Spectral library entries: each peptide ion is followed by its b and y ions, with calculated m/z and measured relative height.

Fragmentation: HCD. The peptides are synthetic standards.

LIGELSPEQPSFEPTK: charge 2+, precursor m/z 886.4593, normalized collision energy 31
147.1128 7 y1+
227.1754 38 b2+
248.1605 5 y2+
284.1969 20 b3+
345.2133 38 y3+
413.2395 45 b4+
474.2558 10 y4+
526.3235 4 b5+
580.2852 17 y10++
613.3555 4 b6+
621.3243 6 y5+
623.8011 6 y11++
708.3563 5 y6+
805.4091 66 y7+
933.4677 11 y8+
967.5095 3 b9+
1062.5103 7 y9+
1159.5630 100 y10+
1246.5950 61 y11+
1359.6791 21 y12+
1545.7432 21 y14+

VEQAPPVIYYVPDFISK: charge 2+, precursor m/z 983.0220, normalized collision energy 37
147.1128 14 y1+
229.1183 44 b2+
234.1448 58 y2+
347.2289 18 y3+
357.1768 60 b3+
428.2140 14 b4+
494.2973 27 y4+
525.2667 3 b5+
609.3243 6 y5+
706.3770 100 y6+
720.8923 1 y12++
721.3879 3 b7+
769.4187 11 y13++
805.4454 22 y7+
834.4720 4 b8+
968.5088 9 y8+
1131.5721 12 y9+
1244.6561 6 y10+
1343.7246 2 y11+
1440.7773 3 y12+
1537.8301 5 y13+

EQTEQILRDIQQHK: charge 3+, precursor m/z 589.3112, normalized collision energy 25
147.1128 2 y1+
258.1085 9 b2+
327.1901 2 y5++
359.1561 1 b3+
462.7541 11 y7++
519.2961 20 y8++
540.2889 9 y4+
575.8382 24 y9++
639.8675 38 y10++
704.3888 32 y11++
754.9126 100 y12++
768.3999 2 y6+